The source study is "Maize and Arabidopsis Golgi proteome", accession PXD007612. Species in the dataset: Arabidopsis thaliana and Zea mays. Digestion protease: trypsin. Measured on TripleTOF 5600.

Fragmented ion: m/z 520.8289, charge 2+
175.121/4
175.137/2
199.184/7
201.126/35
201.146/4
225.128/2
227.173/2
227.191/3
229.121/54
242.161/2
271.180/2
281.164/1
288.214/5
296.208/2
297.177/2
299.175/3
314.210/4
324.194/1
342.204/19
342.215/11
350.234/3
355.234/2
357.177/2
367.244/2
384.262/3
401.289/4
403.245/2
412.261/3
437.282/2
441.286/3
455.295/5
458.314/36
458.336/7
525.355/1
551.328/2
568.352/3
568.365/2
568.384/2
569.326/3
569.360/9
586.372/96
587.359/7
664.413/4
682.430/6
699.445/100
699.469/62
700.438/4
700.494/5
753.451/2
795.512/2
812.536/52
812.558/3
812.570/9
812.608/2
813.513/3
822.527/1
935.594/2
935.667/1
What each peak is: y6+ = 699.445, y5+ = 586.372, b2+ = 229.121, y7+ = 812.536, y4+ = 458.314, a2+ = 201.126, b3+ = 342.204, y5-NH3+ = 569.360, y6-NH3+ = 682.430, b4+ = 455.295, y6+ 13C = 700.438, y1+ = 175.121, a3+ = 314.210, y3+ = 401.289, y4-NH3+ = 441.286, y3-NH3+ = 384.262, IQG internal = 299.175, IIQG internal = 412.261, y6++ = 350.234, y2-NH3+ = 271.180, y7-NH3+ = 795.512, IIQ internal = 355.234, b7+ = 753.451, b4-H2O+ = 437.282, b3-H2O+ = 324.194
Best match: DLIIQGLLR 99%
Calculated mass: 1039.6390 Da
Neutral mass: 1039.643 Da
Stretches of unproven order: D1-L2